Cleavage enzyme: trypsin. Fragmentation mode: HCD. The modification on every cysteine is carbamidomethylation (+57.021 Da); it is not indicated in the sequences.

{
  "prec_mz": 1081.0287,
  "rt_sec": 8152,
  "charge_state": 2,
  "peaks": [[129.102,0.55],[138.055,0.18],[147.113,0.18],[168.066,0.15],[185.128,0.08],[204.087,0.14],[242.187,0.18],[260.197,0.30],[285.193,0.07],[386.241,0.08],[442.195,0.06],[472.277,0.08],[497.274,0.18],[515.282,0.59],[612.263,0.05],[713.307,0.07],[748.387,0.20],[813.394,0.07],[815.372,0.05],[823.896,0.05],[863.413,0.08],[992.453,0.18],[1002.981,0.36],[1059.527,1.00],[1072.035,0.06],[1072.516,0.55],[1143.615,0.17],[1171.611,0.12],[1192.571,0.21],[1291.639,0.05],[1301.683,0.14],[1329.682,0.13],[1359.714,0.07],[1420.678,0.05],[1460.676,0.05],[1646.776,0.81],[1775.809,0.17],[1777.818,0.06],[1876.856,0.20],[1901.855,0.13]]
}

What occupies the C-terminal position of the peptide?
It is lysine (K).

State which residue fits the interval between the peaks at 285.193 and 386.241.
The separation is 101.048, consistent with threonine (T) at residue mass 101.048.

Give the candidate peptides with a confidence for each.
#1 [Carbamyl]-LKTEPEEVSIEDSAQSDLK, 0.99

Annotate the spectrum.
a1: 129.102
y1: 147.113
y2-H2O: 242.187
y2: 260.197
b2: 285.193
b3: 386.241
b4-H2O: 497.274
b4: 515.282
y7: 748.387
y15-NH3++: 815.372
y15++: 823.896
y8: 863.413
y9: 992.453
y18++: 1002.981
precursor-H2O++: 1072.035
precursor-NH3++: 1072.516
y11: 1192.571
y12: 1291.639
y13: 1420.678
y15: 1646.776
y16: 1775.809
y17: 1876.856
b17: 1901.855